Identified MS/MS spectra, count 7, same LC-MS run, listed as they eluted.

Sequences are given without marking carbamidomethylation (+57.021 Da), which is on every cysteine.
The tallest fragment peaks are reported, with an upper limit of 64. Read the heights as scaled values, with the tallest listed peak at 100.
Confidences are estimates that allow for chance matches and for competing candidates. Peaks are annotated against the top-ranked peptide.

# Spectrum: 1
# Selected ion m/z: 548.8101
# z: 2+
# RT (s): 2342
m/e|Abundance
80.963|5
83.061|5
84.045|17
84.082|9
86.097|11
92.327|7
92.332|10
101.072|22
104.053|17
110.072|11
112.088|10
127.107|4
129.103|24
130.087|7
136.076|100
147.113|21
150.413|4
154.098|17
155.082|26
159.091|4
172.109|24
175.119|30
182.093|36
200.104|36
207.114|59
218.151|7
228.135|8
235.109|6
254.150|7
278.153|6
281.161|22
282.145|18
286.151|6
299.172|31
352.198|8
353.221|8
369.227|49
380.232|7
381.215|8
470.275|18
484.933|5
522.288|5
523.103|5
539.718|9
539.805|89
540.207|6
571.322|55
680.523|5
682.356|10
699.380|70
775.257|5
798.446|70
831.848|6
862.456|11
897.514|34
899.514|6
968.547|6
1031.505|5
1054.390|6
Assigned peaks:
y1 +R: 175.119
y3 +PP: 369.227
y4 +T: 470.275
y5 +T: 571.322
y6 +Q: 699.380
y7 +V: 798.446
y8 +V: 897.514
y9 +A: 968.547
b2 +QA: 200.104
b3 +V: 299.172
y3-NH3: 352.198
y6-NH3: 682.356
b2-H2O: 182.093
b3-H2O: 281.161
b3-NH3: 282.145
b4-H2O: 380.232
b4-NH3: 381.215
a1: 101.072
a2: 172.109
precursor-H2O^2+: 539.805
int VQ: 228.135
imm. Q-NH3: 84.045
imm. R-NH3: 112.088
Peptide candidates: {"QAVVQTTPPR": "high"}
Modified residues: none; Theoretical neutral mass: 1095.6037 Da; Protein: Transmembrane protein 209 (Tmem209, Q8BRG8); Position in protein: 109-118

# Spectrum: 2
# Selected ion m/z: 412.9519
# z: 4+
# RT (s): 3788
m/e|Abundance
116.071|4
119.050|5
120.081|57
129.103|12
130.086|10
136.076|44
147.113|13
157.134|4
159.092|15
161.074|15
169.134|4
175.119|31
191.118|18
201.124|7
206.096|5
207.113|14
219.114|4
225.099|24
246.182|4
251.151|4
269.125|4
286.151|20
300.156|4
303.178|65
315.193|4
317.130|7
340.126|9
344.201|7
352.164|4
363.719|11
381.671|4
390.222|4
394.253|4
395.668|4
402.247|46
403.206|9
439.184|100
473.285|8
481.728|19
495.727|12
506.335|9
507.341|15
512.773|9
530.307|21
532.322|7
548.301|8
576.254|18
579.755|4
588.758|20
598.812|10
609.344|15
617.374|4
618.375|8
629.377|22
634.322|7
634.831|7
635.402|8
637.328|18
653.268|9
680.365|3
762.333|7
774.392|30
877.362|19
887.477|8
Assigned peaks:
y1 +R: 175.119
y2 +Q: 303.178
y3 +V: 402.247
y4 +A: 473.285
y5 +G: 530.307
b2 +SH: 225.099
b3 +D: 340.126
b5 +VH: 576.254
b6 +W: 762.333
b6^2+: 381.671
b7 +D: 877.362
b7^2+: 439.184
b8^2+ +I: 495.727
b10^2+ +EG: 588.758
y2-NH3: 286.151
b10-H2O^2+: 579.755
int IEG: 300.156
int HDV: 352.164
imm. W: 159.092
Peptide candidates: {"SHDVHWDIEGAVQR": "high"}
Modified residues: none; Theoretical neutral mass: 1647.7754 Da; Protein: GPI-anchor transamidase component PIGS (Pigs, Q6PD26); Position in protein: 240-253

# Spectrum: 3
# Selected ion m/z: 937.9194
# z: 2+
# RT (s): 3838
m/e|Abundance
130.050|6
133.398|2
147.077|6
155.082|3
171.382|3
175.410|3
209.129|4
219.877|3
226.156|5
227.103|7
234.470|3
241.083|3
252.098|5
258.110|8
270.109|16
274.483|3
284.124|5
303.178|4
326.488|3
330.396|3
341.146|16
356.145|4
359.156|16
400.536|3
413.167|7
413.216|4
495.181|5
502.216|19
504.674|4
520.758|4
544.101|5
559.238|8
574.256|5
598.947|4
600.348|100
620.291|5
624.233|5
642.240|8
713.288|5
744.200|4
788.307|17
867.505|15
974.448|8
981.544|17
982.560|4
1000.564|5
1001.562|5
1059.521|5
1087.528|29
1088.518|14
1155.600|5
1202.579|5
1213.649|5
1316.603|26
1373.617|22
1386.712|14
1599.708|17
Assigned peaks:
y1 +Q: 147.077
y4 +PEE: 502.216
y5 +G: 559.238
y8 +GGD: 788.307
b2 +KP: 226.156
b8: 974.448
b9 +L: 1087.528
b12 +GGD: 1316.603
b13 +G: 1373.617
b15 +PE: 1599.708
y1-NH3: 130.050
y2-H2O: 258.110
b2-NH3: 209.129
int DGP: 270.109
int GPE: 284.124
int PEE: 356.145
int GPEE: 413.167
Peptide candidates: {"KPCPYEQALGGDGPEEQ": "fairly high"}
Modified residues: only the fixed ones; Theoretical neutral mass: 1873.8152 Da; Protein: Protein unc-93 homolog B1 (Unc93b1, Q8VCW4); Position in protein: 582-598

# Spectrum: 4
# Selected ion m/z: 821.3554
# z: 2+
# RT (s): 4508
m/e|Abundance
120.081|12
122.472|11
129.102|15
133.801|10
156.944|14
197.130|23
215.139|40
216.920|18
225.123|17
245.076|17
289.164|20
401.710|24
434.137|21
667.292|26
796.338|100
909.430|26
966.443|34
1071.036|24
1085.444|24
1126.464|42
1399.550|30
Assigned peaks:
y5: 667.292
y6 +E: 796.338
y7 +I: 909.430
y8 +G: 966.443
y9 +C: 1126.464
y12 +GSE: 1399.550
y1-H2O: 129.102
b2-H2O: 225.123
a2: 215.139
int DE: 245.076
int GSEC: 434.137
imm. F: 120.081
Peptide candidates: {"ELGSECGIEFDEEK": "fairly high"}
Modified residues: only the fixed ones; Theoretical neutral mass: 1640.6876 Da; Protein: Dolichyl-diphosphooligosaccharide--protein glycosyltransferase 48 kDa subunit (Ddost, O54734); Position in protein: 125-138

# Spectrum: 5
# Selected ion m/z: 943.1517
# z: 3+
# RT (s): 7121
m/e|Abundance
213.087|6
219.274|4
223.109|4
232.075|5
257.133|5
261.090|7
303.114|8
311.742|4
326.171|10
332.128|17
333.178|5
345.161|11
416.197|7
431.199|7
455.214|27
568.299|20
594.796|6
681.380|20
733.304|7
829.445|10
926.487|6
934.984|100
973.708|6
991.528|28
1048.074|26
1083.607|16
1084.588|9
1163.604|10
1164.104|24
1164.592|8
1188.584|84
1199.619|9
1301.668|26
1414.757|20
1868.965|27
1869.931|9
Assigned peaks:
y3 +GEK: 333.178
y11: 1188.584
y11^2+: 594.796
y12 +L: 1301.668
y13 +I: 1414.757
y17: 1868.965
y17^2+: 934.984
y18^2+ +L: 991.528
y19^2+ +L: 1048.074
y21^2+ +CA: 1163.604
b4: 431.199
b7 +ACA: 733.304
y17-NH3^2+: 926.487
int PD: 213.087
int AC: 232.075
int ME: 261.090
int ACA: 303.114
int LPD: 326.171
int MEA: 332.128
int CAL: 345.161
int ACAL: 416.197
int PDLE: 455.214
int PDLEI: 568.299
int PDLEIL: 681.380
y21^2+ M+1: 1164.104
Peptide candidates: {"AVMEACALLPDLEILPSGDRTEIGEK": "fairly high"}
Modified residues: only the fixed ones; Theoretical neutral mass: 2826.4143 Da; Protein: Multidrug resistance-associated protein 1 (Abcc1, O35379); Position in protein: 739-764

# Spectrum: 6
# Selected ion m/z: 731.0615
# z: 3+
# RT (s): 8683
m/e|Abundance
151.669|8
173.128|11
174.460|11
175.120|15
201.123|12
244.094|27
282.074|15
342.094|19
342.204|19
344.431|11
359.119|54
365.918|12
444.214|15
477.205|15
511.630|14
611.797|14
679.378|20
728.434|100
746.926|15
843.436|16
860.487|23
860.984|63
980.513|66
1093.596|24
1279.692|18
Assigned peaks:
y1 +R: 175.120
y6: 728.434
y8 +HD: 980.513
y9 +L: 1093.596
y11 +SV: 1279.692
y15^2+: 860.487
b2 +DQ: 244.094
b3 +D: 359.119
b3-NH3: 342.094
int DIL: 342.204
Peptide candidates: {"DQDILDLVSVLHDPETLLR": "fairly high"}
Modified residues: none; Theoretical neutral mass: 2190.1532 Da; Protein: Porphobilinogen deaminase (Hmbs, P22907); Position in protein: 228-246

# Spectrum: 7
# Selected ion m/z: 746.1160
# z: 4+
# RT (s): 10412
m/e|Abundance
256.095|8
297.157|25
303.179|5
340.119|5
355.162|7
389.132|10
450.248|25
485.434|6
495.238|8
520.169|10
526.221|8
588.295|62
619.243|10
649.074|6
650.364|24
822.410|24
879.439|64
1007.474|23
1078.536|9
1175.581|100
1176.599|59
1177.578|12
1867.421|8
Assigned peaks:
y2 +QR: 303.179
y3 +F: 450.248
y5 +SI: 650.364
y7 +GD: 822.410
y8 +G: 879.439
y10 +AQ: 1078.536
y11 +P: 1175.581
y11^2+: 588.295
b4: 389.132
b5 +M: 520.169
b6 +V: 619.243
y9-H2O^2+: 495.238
b3-H2O: 256.095
int PAQ: 297.157
Peptide candidates: {"DASDMVQFINSILDGTVPAQGGDSIFQR": "fairly high"}
Modified residues: none; Theoretical neutral mass: 2980.4237 Da; Protein: Protein disulfide-isomerase TMX3 (Tmx3, Q8BXZ1); Position in protein: 331-358

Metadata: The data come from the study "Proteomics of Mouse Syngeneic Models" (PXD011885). Species sampled: Mus musculus. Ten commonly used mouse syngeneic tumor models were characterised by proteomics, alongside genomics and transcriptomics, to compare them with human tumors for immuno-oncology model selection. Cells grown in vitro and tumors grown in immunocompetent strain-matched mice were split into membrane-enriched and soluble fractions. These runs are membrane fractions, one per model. The sample: strain: A20; tumor type: B cell lymphoma; extract: membrane-enriched fraction. For digestion, trypsin was used. These are HCD spectra acquired on Q Exactive.